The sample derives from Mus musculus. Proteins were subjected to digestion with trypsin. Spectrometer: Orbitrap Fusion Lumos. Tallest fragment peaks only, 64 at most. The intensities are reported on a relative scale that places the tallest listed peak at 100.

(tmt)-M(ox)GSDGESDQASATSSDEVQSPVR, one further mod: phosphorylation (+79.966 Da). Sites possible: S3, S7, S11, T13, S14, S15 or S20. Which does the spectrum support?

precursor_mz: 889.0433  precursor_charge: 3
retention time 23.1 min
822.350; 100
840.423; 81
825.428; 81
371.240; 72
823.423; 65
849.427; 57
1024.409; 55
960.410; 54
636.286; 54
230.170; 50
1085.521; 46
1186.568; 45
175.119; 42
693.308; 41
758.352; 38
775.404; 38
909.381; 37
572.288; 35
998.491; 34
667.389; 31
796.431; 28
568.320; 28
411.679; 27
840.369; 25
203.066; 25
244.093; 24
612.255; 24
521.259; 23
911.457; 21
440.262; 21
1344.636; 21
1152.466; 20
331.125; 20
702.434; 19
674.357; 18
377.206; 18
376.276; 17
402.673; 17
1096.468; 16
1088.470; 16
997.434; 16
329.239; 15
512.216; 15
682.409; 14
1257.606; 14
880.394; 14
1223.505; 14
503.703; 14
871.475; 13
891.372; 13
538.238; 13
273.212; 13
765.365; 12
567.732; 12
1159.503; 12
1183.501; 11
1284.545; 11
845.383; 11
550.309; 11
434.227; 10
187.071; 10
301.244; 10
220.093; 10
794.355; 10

The modification sits at S20, so the peptide is (tmt)-M(ox)GSDGESDQASATSSDEVQS(ph)PVR. Compatible with y4 at 538.238 and y6 at 765.365: S20. Not compatible: S15. What is seen for y4 at 538.238, y6 at 765.365 and y9 at 1096.468 fits S20 and does not fit S14. The modification must be on S20, not on T13, to fit y4 at 538.238, y6 at 765.365 and y9 at 1096.468.

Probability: 99%
Annotation:
* 822.35 = b6
* 371.24 = y3
* 1024.41 = b8
* 960.41 = b8-CH4SO
* 636.29 = b4
* 230.17 = cleaved tag
* 1085.52 = y10-H3PO4
* 1186.57 = y11-H3PO4
* 175.12 = y1
* 693.31 = b5
* 758.35 = b6-CH4SO
* 909.38 = b7
* 572.29 = b4-CH4SO
* 998.49 = y9-H3PO4
* 667.39 = y6-H3PO4
* 796.43 = y7-H3PO4
* 568.32 = y5-H3PO4
* 203.07 = internal-SD
* 244.09 = internal-DQ
* 521.26 = b3
* 911.46 = y8-H3PO4
* 440.26 = y4-H3PO4
* 1344.64 = y13-H3PO4
* 1152.47 = b9
* 331.13 = internal-SDQ
* 377.21 = b1
* 1096.47 = y9
* 1088.47 = b9-CH4SO
* 1257.61 = y12-H3PO4
* 1223.51 = b10
* 891.37 = b7-H2O
* 538.24 = y4
* 765.37 = y6
* 1159.50 = b10-CH4SO
* 1183.50 = y10
* 1284.55 = y11
* 845.38 = b7-CH4SO
* 434.23 = b2
* 187.07 = internal-GE
* 794.36 = a6